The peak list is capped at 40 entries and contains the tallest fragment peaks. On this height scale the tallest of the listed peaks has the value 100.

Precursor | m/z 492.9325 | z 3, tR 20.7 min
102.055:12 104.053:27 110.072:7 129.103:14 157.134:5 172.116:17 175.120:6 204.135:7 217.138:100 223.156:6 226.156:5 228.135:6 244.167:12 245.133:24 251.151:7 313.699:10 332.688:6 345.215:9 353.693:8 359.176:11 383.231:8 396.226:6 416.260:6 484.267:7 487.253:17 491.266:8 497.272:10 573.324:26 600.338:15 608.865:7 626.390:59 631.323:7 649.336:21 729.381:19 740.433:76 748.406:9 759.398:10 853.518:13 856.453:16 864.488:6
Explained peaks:
102.055 immonium E
104.053 immonium M
129.103 y(1)-18
204.135 y(2)
487.253 b(5)
491.266 y(5)
600.338 b(6)
631.323 y(7)-18
649.336 y(7)
729.381 b(7)
748.406 y(8)
Candidates, best first: {"KATDAIEVGTGMVGK": "fairly confident, 90%"}
Formula: C62H109N17O22S
Mass error: +7.0 ppm
Intensity explained: 24%
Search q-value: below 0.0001
Protein: Methyl-accepting chemotaxis protein (DVU_1869, Q72AX1)
Residues: 676-690
Measured neutral mass: 1475.776 Da
Stretches of unproven order: K1-A5, G9-T10, G11-V13, G14-K15
Probable second peptide in the scan: MINPIATPK/2 at m/z 492.78, with y(2) 244.167, b(2) 245.133, y(3) 345.215, b(3) 359.176, y(6) 626.390, y(7) 740.433, y(8) 853.518

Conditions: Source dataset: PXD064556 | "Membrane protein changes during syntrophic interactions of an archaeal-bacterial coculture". Species in the dataset: Nitratidesulfovibrio vulgaris str. Hildenborough and Methanococcus maripaludis S2. Digestion protease: trypsin. Instrument: Orbitrap Exploris 480 (fragmentation by HCD).